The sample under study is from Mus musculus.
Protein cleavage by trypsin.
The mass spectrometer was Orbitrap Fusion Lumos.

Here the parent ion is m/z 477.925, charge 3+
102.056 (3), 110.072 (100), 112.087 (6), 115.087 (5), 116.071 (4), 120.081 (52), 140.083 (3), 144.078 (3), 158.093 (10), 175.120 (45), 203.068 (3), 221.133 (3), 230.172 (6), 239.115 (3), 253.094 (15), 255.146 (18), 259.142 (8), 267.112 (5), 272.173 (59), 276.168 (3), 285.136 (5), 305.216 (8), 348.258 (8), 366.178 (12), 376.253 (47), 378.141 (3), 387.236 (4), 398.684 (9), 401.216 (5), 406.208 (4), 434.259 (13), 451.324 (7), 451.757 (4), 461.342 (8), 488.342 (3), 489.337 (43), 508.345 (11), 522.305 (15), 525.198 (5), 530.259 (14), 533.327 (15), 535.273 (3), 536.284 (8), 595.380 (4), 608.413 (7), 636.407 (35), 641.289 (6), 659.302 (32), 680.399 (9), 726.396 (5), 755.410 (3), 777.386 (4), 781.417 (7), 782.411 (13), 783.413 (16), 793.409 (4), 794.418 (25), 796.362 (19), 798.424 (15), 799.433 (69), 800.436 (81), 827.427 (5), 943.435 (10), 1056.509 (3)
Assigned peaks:
ion	m/z
Imm-E	102.056
Imm-H	110.072
Imm-R-NH3	112.087
Imm-F	120.081
y1-NH3	158.093
y1	175.120
internal HE-CO	239.115
y2-NH3	255.146
internal HE	267.112
y2	272.173
internal FH	285.136
whole tag	305.216
a1	348.258
b1	376.253
b4++	387.236
y6++	398.684
y3	401.216
b5++	451.757
a2	461.342
b2	489.337
internal HEEE	525.198
y4	530.259
a3	608.413
b3	636.407
y5-H2O	641.289
y5	659.302
y6	796.362
y7	943.435
y8	1056.509
Candidates: {"(tmtpro)-AIFHEEEPR": "99%"}
Monoisotopic mass: 1430.7479 Da
Share of listed intensity explained: 58%
Backbone bonds with an ion: 8 of 8